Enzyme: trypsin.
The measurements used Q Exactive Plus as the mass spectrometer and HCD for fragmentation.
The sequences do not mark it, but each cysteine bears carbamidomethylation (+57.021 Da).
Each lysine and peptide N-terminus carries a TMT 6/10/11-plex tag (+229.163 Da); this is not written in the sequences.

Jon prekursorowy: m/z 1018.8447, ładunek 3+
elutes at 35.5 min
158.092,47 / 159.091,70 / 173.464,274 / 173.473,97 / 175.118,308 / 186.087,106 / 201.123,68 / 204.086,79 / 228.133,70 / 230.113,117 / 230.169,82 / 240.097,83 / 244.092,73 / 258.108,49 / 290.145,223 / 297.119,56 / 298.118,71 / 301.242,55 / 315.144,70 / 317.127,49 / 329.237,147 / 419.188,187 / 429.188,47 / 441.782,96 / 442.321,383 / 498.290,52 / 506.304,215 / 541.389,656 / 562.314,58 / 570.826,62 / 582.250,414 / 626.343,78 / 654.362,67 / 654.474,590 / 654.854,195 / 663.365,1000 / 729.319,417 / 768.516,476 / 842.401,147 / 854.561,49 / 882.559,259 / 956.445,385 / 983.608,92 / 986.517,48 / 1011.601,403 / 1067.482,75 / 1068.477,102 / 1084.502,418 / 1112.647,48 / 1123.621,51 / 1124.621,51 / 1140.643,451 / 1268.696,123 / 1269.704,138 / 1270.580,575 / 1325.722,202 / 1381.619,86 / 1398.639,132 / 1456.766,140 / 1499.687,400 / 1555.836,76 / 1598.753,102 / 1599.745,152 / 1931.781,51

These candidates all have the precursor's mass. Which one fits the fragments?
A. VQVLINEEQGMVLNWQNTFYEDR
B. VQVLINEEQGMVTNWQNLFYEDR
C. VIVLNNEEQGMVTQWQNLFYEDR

C fits best.

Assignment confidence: very strong
Peak annotations: 175.118 -> y1, 290.145 -> y2, 419.188 -> y3, 582.250 -> y4, 729.319 -> y5, 842.401 -> y6, 956.445 -> y7, 1084.502 -> y8, 1270.580 -> y9, 1398.639 -> y10, 1499.687 -> y11, 1598.753 -> y12, 329.237 -> b1, 442.321 -> b2, 541.389 -> b3, 654.474 -> b4, 768.516 -> b5, 882.559 -> b6, 1011.601 -> b7, 1140.643 -> b8, 1268.696 -> b9, 1325.722 -> b10, 1456.766 -> b11, 1555.836 -> b12, 158.092 -> y1-17, 1067.482 -> y8-17, 1381.619 -> y10-17, 1123.621 -> b8-17, 301.242 -> a1, 854.561 -> a6, 983.608 -> a7, 1112.647 -> a8, 186.087 -> QG internal, 201.123 -> VT internal, 228.133 -> LN internal, 230.113 -> TQ internal, 240.097 -> EQ-18 internal, 244.092 -> NE internal, 258.108 -> EQ internal, 315.144 -> QW internal, 317.127 -> QGM internal, 429.188 -> WQN internal, 159.091 -> imm(W), 230.169 -> whole tag, 1124.621 -> b8-17 iso1, 1269.704 -> b9 iso1, 1599.745 -> y12 iso1